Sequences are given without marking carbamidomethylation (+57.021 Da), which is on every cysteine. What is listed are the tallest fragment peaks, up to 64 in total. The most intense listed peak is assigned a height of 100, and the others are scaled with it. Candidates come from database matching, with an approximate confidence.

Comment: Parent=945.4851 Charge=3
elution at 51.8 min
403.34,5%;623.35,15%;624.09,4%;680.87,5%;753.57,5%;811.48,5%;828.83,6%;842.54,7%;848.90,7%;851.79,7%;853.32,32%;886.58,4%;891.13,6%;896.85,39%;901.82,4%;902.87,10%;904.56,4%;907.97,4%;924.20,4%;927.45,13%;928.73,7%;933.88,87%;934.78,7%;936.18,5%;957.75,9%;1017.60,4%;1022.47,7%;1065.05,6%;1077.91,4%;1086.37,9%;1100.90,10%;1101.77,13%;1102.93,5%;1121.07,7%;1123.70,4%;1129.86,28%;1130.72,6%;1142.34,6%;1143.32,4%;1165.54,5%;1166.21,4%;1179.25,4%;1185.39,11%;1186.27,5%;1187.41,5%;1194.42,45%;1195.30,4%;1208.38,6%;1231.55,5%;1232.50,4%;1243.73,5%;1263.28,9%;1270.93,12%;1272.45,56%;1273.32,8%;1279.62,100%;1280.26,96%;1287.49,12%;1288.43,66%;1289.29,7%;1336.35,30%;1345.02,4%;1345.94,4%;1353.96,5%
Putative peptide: QYGVESQEVLNQVDRLNRMISDLK [near certain]
Chemical formula: C120H200N36O41S | Theoretical neutral mass: 2833.4392 Da | Mass error: -2.0 ppm | Cleavages seen: 13 of 23 | Protein match: Protein YukE (yukE, C0SP85) | Position in protein: 18-41 | Precursor neutral mass: 2833.433 Da | Residues the ladder does not order: Q7-E8, L10-V13, R15-R18, M19-D22
Peaks accounted for:
  623.35 y10++
  680.87 y11++
  907.97 y15++
  957.75 y16++
  1086.37 y18++
  1129.86 y19++
  1194.42 y20++
  1243.73 y21++
  1272.45 y22++
  1353.96 y23++
  902.87 y23+++
  1065.05 b18++
  1288.43 b22++
  896.85 b23+++
  1185.39 y20-H2O++
  1263.28 y22-H2O++
  1279.62 b22-H2O++ or b22-NH3++

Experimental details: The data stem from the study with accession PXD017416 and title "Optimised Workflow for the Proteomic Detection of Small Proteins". The biological source of the sample is Bacillus subtilis subsp. subtilis str. 168. Recorded for this sample: strain: 168 trp+; material: cells (intracellular proteins); extract: Lys-C digest; method: LTQ Orbitrap Elite, CID. The data were collected using CID fragmentation. Expect fragment mass errors of up to 0.5 m/z.